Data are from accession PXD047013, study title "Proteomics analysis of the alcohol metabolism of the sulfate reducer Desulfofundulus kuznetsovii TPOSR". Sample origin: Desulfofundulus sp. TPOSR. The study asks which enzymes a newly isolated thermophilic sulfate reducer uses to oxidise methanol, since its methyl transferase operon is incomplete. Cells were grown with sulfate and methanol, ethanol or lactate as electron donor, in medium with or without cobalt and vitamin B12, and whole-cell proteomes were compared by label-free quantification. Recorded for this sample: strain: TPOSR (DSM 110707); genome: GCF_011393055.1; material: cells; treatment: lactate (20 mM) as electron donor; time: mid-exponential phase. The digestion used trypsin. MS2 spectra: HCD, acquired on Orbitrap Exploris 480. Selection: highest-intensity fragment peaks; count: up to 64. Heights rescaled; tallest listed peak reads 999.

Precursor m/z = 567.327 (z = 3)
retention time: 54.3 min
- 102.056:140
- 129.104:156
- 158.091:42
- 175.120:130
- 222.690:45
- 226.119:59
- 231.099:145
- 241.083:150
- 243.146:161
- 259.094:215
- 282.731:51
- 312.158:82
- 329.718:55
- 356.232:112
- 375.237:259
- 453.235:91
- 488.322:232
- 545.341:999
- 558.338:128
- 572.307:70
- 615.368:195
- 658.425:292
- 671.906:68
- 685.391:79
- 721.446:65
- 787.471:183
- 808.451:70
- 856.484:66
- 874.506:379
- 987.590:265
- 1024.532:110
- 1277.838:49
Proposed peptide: EEVINKLSELGLSLR [99%]
Mods: none
Elemental formula: C74H130N20O25
Matched intensity: 85%
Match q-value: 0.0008
Source protein: DNA-directed RNA polymerase subunit alpha (rpoA, A0A1M6GAI9)
Measured neutral mass: 1698.959 Da
Cleavage: one end was not made by the enzyme
Order not fixed by the main ion series: N5-K6, S13-L14
Ions assigned: 175.12: y1 +R, 375.24: y3 +SL, 488.32: y4 +L, 545.34: y5 +G, 658.43: y6 +L, 329.72: y6++, 787.47: y7 +E, 874.51: y8 +S, 987.59: y9 +L, 615.37: y11++ +NK, 671.91: y12++ +I, 721.45: y13++ +V, 259.09: b2 +EE, 158.09: y1-NH3, 856.48: y8-H2O, 241.08: b2-H2O, 453.24: b4-H2O, 1024.53: b9-H2O, 102.06: a1, 231.10: a2, 243.15: int(NK), 356.23: int(INK)